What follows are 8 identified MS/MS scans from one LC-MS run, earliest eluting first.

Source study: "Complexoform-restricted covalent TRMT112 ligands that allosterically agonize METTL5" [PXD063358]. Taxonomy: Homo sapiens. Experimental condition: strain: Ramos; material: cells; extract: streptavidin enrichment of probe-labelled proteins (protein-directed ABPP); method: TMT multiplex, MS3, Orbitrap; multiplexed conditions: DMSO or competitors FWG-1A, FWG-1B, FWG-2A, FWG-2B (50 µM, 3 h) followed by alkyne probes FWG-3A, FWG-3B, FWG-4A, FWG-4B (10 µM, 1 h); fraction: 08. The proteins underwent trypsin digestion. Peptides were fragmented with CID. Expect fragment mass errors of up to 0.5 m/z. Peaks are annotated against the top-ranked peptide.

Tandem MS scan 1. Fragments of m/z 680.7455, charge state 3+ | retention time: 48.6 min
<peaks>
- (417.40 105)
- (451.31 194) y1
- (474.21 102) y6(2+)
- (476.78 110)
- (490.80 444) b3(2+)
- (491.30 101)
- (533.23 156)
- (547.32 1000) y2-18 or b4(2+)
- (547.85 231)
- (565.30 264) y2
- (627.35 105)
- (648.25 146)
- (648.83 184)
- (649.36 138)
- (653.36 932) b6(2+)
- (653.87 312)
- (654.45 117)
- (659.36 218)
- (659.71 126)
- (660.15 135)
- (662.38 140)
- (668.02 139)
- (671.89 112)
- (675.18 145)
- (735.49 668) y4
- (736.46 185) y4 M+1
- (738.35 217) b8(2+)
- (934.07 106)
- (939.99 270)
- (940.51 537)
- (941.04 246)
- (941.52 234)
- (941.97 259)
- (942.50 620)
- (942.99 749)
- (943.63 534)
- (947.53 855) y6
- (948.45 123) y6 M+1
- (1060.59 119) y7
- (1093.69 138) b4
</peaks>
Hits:
1. (tmtpro)-K(tmtpro)NELPDGLNK(tmtpro) [almost certain]
Matched intensity: 46% | Bond coverage: 5 of 9

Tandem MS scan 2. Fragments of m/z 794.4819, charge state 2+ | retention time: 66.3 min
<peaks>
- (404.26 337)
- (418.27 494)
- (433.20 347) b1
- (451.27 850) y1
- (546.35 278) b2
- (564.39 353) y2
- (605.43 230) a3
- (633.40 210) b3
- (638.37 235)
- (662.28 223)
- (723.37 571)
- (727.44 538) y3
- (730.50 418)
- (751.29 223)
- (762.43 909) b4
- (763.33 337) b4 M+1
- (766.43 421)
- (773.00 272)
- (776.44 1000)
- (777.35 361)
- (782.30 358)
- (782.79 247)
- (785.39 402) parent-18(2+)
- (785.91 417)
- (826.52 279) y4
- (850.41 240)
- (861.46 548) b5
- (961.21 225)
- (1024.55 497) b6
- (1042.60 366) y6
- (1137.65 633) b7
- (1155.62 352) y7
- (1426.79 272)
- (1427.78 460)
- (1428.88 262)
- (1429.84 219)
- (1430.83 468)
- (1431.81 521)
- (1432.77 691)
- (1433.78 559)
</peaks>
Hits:
1. (tmtpro)-QLSEVYIK(tmtpro) [almost certain]
Matched intensity: 43% | Bond coverage: 7 of 7

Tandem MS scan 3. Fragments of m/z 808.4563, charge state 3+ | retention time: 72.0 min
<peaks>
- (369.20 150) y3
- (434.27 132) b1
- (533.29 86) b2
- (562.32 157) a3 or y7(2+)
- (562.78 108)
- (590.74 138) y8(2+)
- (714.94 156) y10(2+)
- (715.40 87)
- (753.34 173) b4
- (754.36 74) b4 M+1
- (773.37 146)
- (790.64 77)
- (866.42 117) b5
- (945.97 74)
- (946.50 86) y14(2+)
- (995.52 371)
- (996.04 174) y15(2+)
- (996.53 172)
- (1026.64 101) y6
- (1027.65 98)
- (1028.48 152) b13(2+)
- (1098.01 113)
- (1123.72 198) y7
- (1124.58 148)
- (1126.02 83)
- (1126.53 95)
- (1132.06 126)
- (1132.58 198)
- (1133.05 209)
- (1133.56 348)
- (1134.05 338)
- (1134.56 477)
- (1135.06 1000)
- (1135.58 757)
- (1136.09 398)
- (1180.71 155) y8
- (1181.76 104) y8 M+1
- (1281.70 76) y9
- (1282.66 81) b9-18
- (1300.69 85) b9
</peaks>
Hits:
1. (tmtpro)-EVGYLEFTGPPQK(tmtpro)PPR [almost certain]
Matched intensity: 31% | Bond coverage: 10 of 15

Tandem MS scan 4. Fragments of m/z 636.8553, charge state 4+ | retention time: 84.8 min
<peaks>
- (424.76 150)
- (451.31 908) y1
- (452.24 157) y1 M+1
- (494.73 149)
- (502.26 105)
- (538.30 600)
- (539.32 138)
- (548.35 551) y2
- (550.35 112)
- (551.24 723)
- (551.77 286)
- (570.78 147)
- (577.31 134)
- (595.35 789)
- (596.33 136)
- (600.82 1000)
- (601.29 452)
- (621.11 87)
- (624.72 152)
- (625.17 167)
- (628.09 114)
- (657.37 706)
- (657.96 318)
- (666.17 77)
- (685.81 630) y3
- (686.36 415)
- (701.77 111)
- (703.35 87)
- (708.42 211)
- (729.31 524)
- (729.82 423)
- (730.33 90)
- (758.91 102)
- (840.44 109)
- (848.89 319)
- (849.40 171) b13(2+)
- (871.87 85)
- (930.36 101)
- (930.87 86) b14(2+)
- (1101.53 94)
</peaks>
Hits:
1. (tmtpro)-DGIIVNIIHNTSDYHPK(tmtpro) [highly likely]
Matched intensity: 21% | Bond coverage: 4 of 16

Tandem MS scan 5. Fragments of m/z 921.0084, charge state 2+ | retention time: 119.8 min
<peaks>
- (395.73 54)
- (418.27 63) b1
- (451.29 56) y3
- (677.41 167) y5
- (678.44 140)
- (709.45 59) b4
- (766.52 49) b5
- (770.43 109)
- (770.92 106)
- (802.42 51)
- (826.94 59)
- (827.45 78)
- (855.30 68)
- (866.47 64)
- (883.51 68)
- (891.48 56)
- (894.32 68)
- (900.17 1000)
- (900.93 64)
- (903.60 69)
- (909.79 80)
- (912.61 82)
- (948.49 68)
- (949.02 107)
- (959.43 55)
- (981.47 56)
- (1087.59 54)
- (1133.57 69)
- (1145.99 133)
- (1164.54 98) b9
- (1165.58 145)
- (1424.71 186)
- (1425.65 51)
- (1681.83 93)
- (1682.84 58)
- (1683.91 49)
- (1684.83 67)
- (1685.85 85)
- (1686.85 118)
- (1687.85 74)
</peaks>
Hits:
1. (tmtpro)-IGSFGPGEDLLYLR [highly likely]
Matched intensity: 12% | Bond coverage: 5 of 13

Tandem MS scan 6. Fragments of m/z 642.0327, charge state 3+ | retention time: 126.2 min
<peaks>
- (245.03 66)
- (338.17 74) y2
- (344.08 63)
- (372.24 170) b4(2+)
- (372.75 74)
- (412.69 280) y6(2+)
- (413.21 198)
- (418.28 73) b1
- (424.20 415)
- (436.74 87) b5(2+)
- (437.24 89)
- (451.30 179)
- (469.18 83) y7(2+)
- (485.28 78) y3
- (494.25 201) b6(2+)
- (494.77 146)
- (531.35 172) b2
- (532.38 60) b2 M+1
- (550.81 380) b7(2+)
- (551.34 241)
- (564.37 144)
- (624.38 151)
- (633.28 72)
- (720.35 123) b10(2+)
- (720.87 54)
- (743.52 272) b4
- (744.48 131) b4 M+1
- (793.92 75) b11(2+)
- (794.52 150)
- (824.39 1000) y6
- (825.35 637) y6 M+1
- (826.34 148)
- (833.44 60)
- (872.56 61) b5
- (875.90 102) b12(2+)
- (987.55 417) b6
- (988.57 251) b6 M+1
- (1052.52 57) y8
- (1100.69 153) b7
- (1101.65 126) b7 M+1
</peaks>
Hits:
1. (tmtpro)-IILVEDLPNQFYR [almost certain]
Matched intensity: 69% | Bond coverage: 9 of 12

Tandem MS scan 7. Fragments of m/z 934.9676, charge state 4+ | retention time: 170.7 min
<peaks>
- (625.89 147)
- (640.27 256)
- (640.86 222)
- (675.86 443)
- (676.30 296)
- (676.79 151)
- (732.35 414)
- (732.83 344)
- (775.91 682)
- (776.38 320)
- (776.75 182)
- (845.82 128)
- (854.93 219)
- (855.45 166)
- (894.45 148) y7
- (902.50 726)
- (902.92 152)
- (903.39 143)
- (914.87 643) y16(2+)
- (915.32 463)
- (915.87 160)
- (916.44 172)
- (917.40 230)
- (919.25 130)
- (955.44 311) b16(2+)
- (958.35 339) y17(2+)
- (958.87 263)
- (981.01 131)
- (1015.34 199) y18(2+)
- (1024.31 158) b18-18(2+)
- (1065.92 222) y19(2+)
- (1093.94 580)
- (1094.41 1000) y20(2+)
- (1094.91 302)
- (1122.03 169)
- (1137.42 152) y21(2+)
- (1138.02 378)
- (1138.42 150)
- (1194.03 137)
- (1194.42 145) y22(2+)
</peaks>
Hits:
1. (tmtpro)-LFQVSTLDAALSGTLSGVEGFTSQEDQEM(ox)LSR [highly likely]
Matched intensity: 29% | Bond coverage: 8 of 31

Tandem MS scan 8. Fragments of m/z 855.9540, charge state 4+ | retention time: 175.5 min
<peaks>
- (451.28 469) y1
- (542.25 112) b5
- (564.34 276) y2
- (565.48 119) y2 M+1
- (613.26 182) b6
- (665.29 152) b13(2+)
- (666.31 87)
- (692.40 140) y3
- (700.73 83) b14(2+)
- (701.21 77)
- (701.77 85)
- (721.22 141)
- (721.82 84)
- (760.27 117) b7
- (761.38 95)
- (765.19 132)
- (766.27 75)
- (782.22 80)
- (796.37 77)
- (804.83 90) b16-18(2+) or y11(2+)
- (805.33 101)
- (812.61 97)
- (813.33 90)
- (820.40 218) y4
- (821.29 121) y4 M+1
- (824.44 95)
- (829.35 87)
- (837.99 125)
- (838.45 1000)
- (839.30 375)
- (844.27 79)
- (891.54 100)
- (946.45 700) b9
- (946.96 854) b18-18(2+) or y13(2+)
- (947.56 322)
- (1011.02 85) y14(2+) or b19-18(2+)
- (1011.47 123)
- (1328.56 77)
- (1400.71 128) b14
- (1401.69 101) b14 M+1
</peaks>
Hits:
1. (ac)-SLVAEAFVSQIAAAEPWPENATLYQQLK(tmtpro) [highly likely]
Matched intensity: 52% | Bond coverage: 10 of 27